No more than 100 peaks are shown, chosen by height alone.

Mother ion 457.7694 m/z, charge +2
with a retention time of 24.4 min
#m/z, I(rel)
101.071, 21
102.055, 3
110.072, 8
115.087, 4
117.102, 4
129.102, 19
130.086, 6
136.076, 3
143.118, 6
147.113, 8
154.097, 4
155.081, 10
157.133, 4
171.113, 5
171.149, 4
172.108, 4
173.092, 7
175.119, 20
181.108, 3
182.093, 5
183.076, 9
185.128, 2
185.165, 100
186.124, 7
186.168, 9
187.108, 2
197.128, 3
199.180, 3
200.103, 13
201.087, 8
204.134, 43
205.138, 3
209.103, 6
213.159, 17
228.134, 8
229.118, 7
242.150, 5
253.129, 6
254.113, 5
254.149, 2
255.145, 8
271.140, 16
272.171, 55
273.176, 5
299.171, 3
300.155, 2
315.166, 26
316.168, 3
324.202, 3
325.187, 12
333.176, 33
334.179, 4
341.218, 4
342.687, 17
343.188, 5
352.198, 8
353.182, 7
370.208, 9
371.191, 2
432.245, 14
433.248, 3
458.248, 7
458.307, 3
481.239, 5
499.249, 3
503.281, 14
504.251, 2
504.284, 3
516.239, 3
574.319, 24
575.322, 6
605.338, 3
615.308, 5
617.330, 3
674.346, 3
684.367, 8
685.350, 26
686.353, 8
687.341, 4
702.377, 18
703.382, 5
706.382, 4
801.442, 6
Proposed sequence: LVQAAVEGK
ID confidence: 99%
Mods: none; Formula: C40H71N11O13; Theoretical neutral mass: 913.5233 Da; Precursor mass error: +1.1 ppm; Matched intensity: 68%; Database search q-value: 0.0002; Residues whose order the peaks leave open: none
What each peak is:
* 147.113 = y1
* 204.134 = y2
* 333.176 = y3
* 432.245 = y4
* 503.281 = y5
* 574.319 = y6
* 702.377 = y7
* 801.442 = y8
* 213.159 = b2
* 341.218 = b3
* 129.102 = y1-H2O
* 130.086 = y1-NH3
* 186.124 = y2-H2O
* 187.108 = y2-NH3
* 315.166 = y3-H2O
* 684.367 = y7-H2O
* 685.350 = y7-NH3
* 342.687 = y7-H2O^2
* 185.165 = a2
* 143.118 = internal AV-CO
* 171.113 = internal AV
* 172.108 = internal QA-CO
* 200.103 = internal QA
* 228.134 = internal VQ
* 229.118 = internal VE
* 242.150 = internal AAV
* 271.140 = internal QAA
* 299.171 = internal VQA
* 300.155 = internal AVE
* 370.208 = internal VQAA
* 371.191 = internal AAVE
* 101.071 = imm Q
* 102.055 = imm E
* 186.168 = a2 isotope
* 205.138 = y2 isotope
* 316.168 = y3-H2O isotope
* 334.179 = y3 isotope
* 343.188 = y7-H2O^2 isotope
* 433.248 = y4 isotope
* 504.284 = y5 isotope
* 575.322 = y6 isotope
* 686.353 = y7-NH3 isotope
* 703.382 = y7 isotope

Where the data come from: Biological source: Synechococcus elongatus PCC 7942 = FACHB-805. The sample: strain: PCC 7942; material: isolated thylakoid membranes; genotype: wild type; medium: BG11; treatment: growth light (40 µmol photons m-2 s-1); time: 14 days. The sample was digested using trypsin. Tandem mass spectra were obtained on Q Exactive.